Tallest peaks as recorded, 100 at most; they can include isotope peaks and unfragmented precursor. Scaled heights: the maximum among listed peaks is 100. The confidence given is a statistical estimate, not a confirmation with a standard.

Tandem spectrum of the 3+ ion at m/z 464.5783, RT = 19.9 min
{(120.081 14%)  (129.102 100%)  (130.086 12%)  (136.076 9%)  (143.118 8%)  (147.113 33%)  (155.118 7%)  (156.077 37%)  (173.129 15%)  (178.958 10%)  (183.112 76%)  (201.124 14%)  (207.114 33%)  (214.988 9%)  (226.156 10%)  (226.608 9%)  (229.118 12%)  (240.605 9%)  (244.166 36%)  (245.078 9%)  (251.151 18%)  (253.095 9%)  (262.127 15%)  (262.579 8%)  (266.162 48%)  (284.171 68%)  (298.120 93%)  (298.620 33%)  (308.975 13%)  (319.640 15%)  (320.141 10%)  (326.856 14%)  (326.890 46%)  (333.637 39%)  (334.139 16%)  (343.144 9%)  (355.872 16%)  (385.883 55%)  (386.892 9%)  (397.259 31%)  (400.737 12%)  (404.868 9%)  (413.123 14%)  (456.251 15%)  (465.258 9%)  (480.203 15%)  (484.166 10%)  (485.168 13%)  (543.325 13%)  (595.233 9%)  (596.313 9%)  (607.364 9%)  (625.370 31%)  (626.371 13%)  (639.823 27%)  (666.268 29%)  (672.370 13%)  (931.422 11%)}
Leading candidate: LSFDEKEGKNPK
Match confidence: 99%
Formula: C61H98N16O21
Monoisotopic mass: 1390.7092 Da
Error: +2.7 ppm
Matched intensity: 31%
Bond coverage: 7 of 11
Observed mass: 1390.713 Da
Residues the ladder does not order: F3-E5, G8-N10
Labelled peaks: 147.113 y_1 +K | 244.166 y_2 +P | 543.325 y_5 +GKN | 672.370 y_6 +E | 400.737 y_7^2 +K | 596.313 y_10^2 +FDE | 639.823 y_11^2 +S | 201.124 b_2 +LS | 129.102 y_1-H2O | 130.086 y_1-NH3 | 226.156 y_2-H2O | 456.251 y_8-H2O^2 | 183.112 b_2-H2O | 173.129 a_2 | 120.081 imm. F

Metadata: This sample is of Arabidopsis thaliana origin. Immunoprecipitation-mass spectrometry to identify proteins interacting with COMPANION OF CELLULOSE SYNTHASE 1 (CC1), a cellulose synthase complex component that maintains cellulose synthesis under salt stress. GFP-CC1 expressed in the cc1cc2 double mutant was pulled down with anti-GFP beads, with the plasma membrane marker GFP-Lti6b as negative control. The digesting enzyme was trypsin. Fragmentation by HCD; spectra measured on Q Exactive HF.